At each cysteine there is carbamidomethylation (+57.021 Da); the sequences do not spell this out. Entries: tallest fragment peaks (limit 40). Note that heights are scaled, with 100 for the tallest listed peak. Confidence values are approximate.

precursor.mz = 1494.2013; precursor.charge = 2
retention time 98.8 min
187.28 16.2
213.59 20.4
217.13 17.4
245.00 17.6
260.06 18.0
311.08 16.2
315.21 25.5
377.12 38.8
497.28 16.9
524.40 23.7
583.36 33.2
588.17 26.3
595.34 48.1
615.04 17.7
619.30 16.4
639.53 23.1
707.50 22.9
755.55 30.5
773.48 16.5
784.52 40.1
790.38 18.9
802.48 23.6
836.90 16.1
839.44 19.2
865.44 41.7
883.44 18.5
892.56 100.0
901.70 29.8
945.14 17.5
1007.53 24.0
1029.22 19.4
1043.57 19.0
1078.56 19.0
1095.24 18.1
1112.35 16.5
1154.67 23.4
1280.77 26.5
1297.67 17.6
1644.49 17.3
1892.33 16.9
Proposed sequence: MLTQSGTTVPGSDTAFLSDADPLSAFSDR
Chance of being right: 90%
Other possibilities: none found
PTMs: none
Elemental formula: C127H199N33O48S
Error: +0.5 ppm
Bonds covered: 8 of 28
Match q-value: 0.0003
Species: Methylorubrum extorquens
Peak labels: a(2) 217.13, b(2) 245.00, y(3) 377.12, y(4) 524.40, y(5) 595.34, b(8)-H2O 802.48, y(8) 892.56, y(9) 1007.53, y(10) 1078.56, y(12) 1280.77

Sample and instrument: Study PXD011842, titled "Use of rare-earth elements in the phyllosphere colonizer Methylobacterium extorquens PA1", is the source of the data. Source organism: Methylorubrum extorquens PA1. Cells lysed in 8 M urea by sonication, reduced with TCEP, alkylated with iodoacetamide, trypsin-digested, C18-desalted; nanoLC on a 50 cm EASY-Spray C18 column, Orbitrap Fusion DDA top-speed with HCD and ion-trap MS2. Sample conditions: strain: PA1; material: bacterial cells. Proteins were subjected to digestion with trypsin. Measured on Orbitrap Fusion (HCD). Low-resolution MS/MS; allow 0.5 m/z on fragment masses.